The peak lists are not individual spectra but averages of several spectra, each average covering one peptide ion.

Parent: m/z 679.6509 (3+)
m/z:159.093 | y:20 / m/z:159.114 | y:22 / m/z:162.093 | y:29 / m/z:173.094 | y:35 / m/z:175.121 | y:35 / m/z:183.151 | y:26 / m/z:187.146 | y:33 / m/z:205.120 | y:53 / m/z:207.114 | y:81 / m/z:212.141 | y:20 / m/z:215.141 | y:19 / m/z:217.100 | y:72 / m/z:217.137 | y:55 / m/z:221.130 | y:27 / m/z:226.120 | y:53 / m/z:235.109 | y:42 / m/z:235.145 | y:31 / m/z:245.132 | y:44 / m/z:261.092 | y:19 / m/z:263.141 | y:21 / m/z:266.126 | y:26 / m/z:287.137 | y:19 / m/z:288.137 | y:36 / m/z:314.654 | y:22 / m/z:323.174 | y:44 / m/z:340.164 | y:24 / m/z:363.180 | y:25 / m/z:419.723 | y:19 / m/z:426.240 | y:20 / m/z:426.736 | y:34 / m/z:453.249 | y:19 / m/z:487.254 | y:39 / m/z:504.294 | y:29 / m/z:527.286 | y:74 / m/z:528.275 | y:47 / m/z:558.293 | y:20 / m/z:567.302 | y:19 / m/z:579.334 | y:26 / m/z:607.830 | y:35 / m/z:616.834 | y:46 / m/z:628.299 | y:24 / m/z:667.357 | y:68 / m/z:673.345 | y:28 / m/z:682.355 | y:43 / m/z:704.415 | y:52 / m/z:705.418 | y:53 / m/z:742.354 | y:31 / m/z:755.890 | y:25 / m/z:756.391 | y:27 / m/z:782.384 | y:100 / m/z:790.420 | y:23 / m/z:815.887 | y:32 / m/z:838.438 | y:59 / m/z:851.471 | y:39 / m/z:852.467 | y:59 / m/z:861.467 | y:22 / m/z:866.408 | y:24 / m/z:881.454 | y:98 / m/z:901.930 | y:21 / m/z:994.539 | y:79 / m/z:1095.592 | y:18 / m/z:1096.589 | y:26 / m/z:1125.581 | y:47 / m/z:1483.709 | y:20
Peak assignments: {"175.121": "y1+ +R", "504.294": "y4+ +SKN", "667.357": "y5+ +Y", "782.384": "y6+ +D", "881.454": "y7+ +V", "994.539": "y8+ +L", "1125.581": "y9+ +M", "1483.709": "y12+ +DDQ", "742.354": "y12++", "815.887": "y13++ +F", "866.408": "y14++ +T", "901.930": "y15++ +A", "235.109": "b2+ +FS", "217.100": "b2-H2O+", "288.137": "b3-H2O+", "207.114": "a2+"}
Sequence: FSATFDDQMLVDYSKNR
Estimated confidence: firm, 99%
Modifications: none | Intensity explained: 34% | Protein match: Glucose-6-phosphate isomerase (pgi, P0A6T1) | Order not shown by the fragments: F1-S2, D6-Q8, S14-N16

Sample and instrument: Sample: Escherichia coli. Note that fragmentation was by HCD.